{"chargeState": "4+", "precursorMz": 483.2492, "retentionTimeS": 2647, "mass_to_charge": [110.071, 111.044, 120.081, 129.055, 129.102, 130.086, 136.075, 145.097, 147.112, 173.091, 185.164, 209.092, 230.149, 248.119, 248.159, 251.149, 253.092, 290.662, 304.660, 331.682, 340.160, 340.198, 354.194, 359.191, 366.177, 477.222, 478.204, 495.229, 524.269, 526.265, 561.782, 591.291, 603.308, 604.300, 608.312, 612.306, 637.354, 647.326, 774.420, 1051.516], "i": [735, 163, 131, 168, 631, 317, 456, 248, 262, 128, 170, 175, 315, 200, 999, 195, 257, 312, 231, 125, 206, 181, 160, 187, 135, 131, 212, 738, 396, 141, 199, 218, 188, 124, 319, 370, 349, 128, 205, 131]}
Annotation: 110.071 is H immonium | 120.081 is F immonium | 129.102 is y1-H2O | 130.086 is y1-NH3 | 136.075 is Y immonium | 145.097 is int. TA-CO | 147.112 is y1 | 173.091 is int. TA | 230.149 is y2-H2O | 248.119 is b4++ | 248.159 is y2 | 251.149 is int. HL | 253.092 is int. DH | 304.660 is b5++ | 340.160 is b3-H2O | 354.194 is b6++ | 359.191 is y3-H2O | 366.177 is int. DHL | 477.222 is b4-H2O | 478.204 is b4-NH3 | 495.229 is b4 | 524.269 is y4 | 526.265 is y8++ | 561.782 is y9++ | 591.291 is b5-NH3 | 603.308 is y10-H2O++ | 608.312 is b5 | 612.306 is y10++ | 637.354 is y5 | 647.326 is b11++ | 774.420 is y6 | 1051.516 is y8
Putative peptide: NKDHLVTAYNHLFETK (confident, 99%)
Formula: C87H132N24O26; Monoisotopic mass: 1928.9745 Da; Cleavages seen: 10 of 15; Observed mass: 1928.968 Da

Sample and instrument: organism=Homo sapiens. For these spectra the fragmentation method was HCD.